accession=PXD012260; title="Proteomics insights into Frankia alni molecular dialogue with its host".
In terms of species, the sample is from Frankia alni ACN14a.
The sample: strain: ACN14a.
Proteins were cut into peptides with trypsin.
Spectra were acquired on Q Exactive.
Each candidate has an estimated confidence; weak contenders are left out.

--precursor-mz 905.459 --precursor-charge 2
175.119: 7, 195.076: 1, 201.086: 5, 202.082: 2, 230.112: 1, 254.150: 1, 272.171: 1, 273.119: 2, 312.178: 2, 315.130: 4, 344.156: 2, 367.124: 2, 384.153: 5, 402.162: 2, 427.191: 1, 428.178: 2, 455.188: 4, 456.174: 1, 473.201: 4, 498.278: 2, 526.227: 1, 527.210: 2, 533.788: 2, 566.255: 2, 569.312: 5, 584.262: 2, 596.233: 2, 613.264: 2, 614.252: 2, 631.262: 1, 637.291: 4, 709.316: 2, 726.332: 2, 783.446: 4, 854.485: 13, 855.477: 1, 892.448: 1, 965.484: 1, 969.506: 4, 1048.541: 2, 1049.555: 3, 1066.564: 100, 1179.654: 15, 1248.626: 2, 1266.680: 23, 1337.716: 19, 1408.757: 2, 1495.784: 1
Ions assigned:
ion	m/z
y(1)	175.119
b(2)	201.086
int NS	202.082
int SAA	230.112
int NSA	273.119
y(2)	312.178
b(3)	315.130
int NSAA	344.156
b(4)-H2O	384.153
b(4)	402.162
b(5)-H2O	455.188
b(5)-NH3	456.174
b(5)	473.201
y(4)	498.278
b(6)-H2O	526.227
b(6)-NH3	527.210
y(10)^2	533.788
y(5)	569.312
b(7)	631.262
y(7)	783.446
y(8)	854.485
y(9)	969.506
y(10)	1066.564
y(11)	1179.654
y(12)	1266.680
y(13)	1337.716
y(14)	1408.757
y(15)	1495.784
Call: AENSAASLPDATIASVHR (prob. 99%)
Molecular formula: C75H124N24O28; Share of listed intensity explained: 87%; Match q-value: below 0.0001; Taxon: Frankia alni; Observed mass: 1808.903 Da